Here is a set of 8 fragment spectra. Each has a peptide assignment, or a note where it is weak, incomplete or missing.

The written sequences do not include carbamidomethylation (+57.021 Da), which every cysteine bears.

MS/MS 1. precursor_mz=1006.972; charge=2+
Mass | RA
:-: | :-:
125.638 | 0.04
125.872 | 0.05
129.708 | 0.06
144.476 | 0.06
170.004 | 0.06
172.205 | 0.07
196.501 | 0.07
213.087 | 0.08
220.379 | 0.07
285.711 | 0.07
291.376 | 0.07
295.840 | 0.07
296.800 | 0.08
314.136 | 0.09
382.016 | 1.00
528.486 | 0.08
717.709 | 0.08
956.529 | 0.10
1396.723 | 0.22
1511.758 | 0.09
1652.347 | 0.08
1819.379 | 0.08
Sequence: DPTGMDPDDIWQLSSSLK(+8), highly likely
Chemical formula: C80[13C]6H133N19[15N]2O32S; Backbone bonds with an ion: 5 of 17; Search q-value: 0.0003
Assignments: b2 (213.087), b3 (314.136), y8 (956.529), y12 (1396.723), y13 (1511.758)

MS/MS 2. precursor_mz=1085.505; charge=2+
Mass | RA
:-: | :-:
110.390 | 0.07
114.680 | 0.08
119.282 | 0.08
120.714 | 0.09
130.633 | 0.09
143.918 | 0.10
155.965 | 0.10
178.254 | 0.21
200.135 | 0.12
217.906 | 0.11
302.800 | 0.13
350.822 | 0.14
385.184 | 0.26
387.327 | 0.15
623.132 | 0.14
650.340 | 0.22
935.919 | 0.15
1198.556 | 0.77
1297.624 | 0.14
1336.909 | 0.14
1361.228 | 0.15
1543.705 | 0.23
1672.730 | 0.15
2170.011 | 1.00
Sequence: NAQAIEDMVGYAQETQHEK(+8), highly likely
Chemical formula: C84[13C]6H140N24[15N]2O34S; Backbone bonds with an ion: 6 of 18; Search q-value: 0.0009
Assignments: b4 (385.184), y5 (650.340), y10 (1198.556), y11 (1297.624), y13 (1543.705), y14 (1672.730), parent (2170.011)

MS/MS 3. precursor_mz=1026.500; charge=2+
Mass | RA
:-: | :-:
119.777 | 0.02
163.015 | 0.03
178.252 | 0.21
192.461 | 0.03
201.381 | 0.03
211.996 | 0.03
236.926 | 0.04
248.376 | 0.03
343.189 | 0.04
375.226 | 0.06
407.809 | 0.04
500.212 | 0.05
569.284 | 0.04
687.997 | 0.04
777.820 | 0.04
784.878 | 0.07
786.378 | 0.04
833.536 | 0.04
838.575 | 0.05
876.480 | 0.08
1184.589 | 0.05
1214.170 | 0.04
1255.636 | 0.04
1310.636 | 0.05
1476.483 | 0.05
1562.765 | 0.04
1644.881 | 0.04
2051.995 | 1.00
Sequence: NAENAIEALK(+8)EYEPEMGK(+8), about even
Assignments: y3 (343.189), b5 (500.212), y5 (569.284), b14-H2O (1562.765), parent (2051.995)

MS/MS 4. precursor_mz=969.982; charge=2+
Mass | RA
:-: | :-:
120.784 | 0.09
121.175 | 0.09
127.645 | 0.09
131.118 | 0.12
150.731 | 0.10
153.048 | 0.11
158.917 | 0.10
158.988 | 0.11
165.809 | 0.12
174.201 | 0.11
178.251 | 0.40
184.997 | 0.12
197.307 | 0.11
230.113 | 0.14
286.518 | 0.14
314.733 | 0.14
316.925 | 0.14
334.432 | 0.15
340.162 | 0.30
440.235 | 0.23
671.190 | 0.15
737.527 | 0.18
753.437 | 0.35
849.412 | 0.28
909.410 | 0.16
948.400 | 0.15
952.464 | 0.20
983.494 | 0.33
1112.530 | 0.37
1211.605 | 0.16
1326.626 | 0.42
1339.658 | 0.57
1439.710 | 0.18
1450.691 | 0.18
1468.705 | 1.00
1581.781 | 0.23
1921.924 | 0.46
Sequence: AGTQIENIDEDFR(+10)DGLK(+8), highly likely
Chemical formula: C69[13C]12H129N17[15N]6O31; Backbone bonds with an ion: 6 of 16; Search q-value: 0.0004
Assignments: b3 (230.113), b4-H2O (340.162), y6 (753.437), y9 (1112.530), y11 (1339.658), y12-H2O (1450.691), y12 (1468.705), y13 (1581.781)

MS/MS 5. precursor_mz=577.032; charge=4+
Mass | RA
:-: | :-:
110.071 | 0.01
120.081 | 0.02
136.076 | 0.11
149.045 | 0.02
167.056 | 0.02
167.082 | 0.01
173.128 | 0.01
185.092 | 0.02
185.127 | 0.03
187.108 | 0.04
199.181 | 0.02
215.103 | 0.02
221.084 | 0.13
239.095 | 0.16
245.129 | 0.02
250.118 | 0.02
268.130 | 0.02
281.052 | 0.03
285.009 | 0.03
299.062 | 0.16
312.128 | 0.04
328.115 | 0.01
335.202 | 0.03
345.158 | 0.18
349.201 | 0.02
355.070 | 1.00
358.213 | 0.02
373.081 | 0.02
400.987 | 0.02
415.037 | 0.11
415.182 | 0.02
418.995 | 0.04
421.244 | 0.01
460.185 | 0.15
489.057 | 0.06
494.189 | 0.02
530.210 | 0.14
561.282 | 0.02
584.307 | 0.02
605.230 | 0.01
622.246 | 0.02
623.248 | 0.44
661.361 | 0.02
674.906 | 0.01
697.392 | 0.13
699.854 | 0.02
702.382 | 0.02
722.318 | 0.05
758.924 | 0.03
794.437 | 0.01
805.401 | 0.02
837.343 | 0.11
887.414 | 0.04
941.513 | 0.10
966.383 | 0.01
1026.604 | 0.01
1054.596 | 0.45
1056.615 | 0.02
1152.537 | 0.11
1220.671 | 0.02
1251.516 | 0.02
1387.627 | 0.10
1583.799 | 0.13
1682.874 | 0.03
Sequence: K(+8)FHYLPFLPSTEDVYDCR(+10), almost certain
Chemical formula: C94[13C]12H151N19[15N]6O30S; Backbone bonds with an ion: 13 of 17; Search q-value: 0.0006
Assignments: imm(H) (110.071), imm(F) (120.081), imm(Y) (136.076), internal PS-H2O (167.082), internal PS (185.092), y1 (185.127), internal DV-CO (187.108), internal DV (215.103), internal PF (245.129), y4²⁺ (312.128), y2 (345.158), b5²⁺ (349.201), internal LPF (358.213), internal PSTE (415.182), b3 (421.244), y3 (460.185), internal PSTED (530.210), internal FHYL (561.282), b4 (584.307), y4 (623.248), b11-H2O²⁺ (661.361), b5 (697.392), y5 (722.318), b6 (794.437), y6 (837.343), b7 (941.513), y7 (966.383), a8 (1026.604), b8 (1054.596), b10-H2O (1220.671), y10 (1251.516), b13 (1583.799), b14 (1682.874)

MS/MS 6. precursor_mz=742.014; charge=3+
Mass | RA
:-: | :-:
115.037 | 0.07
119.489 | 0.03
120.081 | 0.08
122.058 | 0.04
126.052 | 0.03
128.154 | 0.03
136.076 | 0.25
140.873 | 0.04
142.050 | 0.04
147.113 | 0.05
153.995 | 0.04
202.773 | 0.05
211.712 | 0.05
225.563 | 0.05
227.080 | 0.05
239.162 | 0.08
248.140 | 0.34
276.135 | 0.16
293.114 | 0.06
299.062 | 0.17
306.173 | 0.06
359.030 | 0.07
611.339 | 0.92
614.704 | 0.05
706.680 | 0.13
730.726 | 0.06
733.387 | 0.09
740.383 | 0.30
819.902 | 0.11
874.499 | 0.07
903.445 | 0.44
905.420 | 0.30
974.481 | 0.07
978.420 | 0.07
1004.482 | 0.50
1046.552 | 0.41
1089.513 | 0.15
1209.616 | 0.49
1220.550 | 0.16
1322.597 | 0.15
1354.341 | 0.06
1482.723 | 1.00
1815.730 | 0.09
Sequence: FFDHSGTLVMDAYEPEISR(+10), highly likely
Chemical formula: C93[13C]6H144N20[15N]4O32S; Backbone bonds with an ion: 7 of 18; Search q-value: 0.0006
Assignments: imm(F) (120.081), imm(Y) (136.076), internal YE (293.114), y5²⁺ (306.173), y5 (611.339), y6 (740.383), y7 (903.445), b8 (905.420), y8 (974.481), b9 (1004.482), y9 (1089.513), y10 (1220.550)

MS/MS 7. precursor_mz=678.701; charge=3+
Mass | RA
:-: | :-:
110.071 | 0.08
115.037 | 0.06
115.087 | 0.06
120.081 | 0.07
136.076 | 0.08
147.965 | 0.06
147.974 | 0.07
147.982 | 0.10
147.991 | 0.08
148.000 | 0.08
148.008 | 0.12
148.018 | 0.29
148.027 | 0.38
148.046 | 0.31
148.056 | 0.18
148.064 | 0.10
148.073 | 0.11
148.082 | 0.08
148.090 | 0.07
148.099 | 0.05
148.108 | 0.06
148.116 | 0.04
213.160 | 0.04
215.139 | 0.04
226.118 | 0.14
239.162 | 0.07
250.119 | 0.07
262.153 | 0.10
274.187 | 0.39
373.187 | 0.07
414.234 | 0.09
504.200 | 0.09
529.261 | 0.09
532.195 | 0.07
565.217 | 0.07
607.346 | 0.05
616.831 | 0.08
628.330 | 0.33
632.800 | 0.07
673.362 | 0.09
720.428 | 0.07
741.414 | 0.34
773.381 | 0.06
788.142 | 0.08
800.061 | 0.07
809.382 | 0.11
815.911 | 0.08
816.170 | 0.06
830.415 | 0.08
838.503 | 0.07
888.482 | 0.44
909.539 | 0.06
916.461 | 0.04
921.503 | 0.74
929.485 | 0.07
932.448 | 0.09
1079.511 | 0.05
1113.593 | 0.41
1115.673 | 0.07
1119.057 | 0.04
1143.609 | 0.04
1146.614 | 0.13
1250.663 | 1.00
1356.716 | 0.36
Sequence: R(+10)PTELLSNPQFIVDGATR(+10), highly likely
Chemical formula: C76[13C]12H144N18[15N]8O28; Backbone bonds with an ion: 8 of 17; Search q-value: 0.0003
Assignments: imm(F) (120.081), internal PQF (373.187), y4 (414.234), y5 (529.261), b5 (607.346), y6 (628.330), b6 (720.428), y7 (741.414), y8 (888.482), b8 (921.503), y10 (1113.593), b10 (1146.614)

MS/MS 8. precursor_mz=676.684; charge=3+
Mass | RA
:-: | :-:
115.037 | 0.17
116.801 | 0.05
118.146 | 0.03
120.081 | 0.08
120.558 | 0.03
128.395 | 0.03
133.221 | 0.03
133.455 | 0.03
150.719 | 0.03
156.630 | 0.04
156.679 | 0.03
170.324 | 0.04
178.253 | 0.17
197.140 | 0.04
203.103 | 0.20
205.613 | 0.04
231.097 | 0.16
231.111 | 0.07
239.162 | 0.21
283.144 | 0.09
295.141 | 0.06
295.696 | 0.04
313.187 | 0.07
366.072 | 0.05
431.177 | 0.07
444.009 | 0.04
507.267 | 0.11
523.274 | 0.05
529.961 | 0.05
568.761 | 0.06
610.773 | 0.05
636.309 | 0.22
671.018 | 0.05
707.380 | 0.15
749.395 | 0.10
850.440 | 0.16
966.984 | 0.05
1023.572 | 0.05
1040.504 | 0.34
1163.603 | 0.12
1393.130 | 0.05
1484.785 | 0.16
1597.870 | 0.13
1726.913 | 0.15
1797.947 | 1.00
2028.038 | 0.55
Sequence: TEAEIAHIALETLEGHQR(+10), almost certain
Chemical formula: C80[13C]6H140N22[15N]4O30; Backbone bonds with an ion: 11 of 17; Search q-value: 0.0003
Assignments: a2 (203.103), b2 (231.097), y2 (313.187), b4 (431.177), y4 (507.267), y5 (636.309), y12²⁺ (707.380), y6 (749.395), y7 (850.440), y10 (1163.603), y13 (1484.785), y14 (1597.870), y15 (1726.913), y16 (1797.947), parent (2028.038)

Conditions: The sample originates from Homo sapiens. Jurkat-PD-1-OST cells mixed with SILAC heavy (Lys8/Arg10) Raji cells plus SEE, lysed in n-dodecyl-β-maltoside, Strep-Tactin affinity purification, trypsin digestion; Orbitrap Fusion Lumos HCD data-dependent acquisition. Protease: trypsin. The instrument was Orbitrap Fusion Lumos. Where isotope peaks gave a fragment's charge, it was converted to its singly charged m/z.